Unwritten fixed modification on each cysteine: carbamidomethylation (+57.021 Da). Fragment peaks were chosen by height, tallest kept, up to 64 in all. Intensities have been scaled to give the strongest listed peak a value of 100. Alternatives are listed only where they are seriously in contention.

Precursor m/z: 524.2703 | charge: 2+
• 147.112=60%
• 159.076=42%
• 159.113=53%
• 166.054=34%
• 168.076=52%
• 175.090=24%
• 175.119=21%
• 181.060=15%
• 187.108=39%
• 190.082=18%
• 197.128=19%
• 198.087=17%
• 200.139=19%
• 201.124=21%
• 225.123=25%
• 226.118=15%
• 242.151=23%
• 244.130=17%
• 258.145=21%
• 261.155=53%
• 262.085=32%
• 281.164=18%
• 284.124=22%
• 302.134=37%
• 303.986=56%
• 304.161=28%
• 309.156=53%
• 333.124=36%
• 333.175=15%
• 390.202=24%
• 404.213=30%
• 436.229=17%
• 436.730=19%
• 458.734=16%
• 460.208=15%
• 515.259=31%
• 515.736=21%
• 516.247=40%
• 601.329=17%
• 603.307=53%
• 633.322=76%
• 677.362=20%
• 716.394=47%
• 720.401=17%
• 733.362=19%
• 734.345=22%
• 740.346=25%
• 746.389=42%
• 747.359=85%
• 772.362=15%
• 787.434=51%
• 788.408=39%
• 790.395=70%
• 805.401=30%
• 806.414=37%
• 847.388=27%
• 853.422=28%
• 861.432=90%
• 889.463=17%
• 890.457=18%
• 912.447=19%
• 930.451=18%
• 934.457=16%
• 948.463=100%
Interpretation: SAVGTEINEK
Confidence in the match: 80%
Alternative assignments: none
Assigned peaks: 790.395 is y7; 147.112 is y1; 159.076 is b2; 515.259 is precursor-H2O^2+; 390.202 is y3; 258.145 is b3; 889.463 is y8; 436.229 is y8-H2O^2+
Probably co-isolated: M(ox)NALNEVNK [z=2] - 261.155 is y2; 262.085 is b2; 333.124 is b3; 603.307 is y5; 716.394 is y6; 787.434 is y7

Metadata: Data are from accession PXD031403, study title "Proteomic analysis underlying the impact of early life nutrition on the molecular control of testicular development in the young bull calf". Source species: Bos taurus. Sample conditions: material: testes parenchyma. The enzyme used for digestion was trypsin. Instrument: Q Exactive (fragmentation by HCD).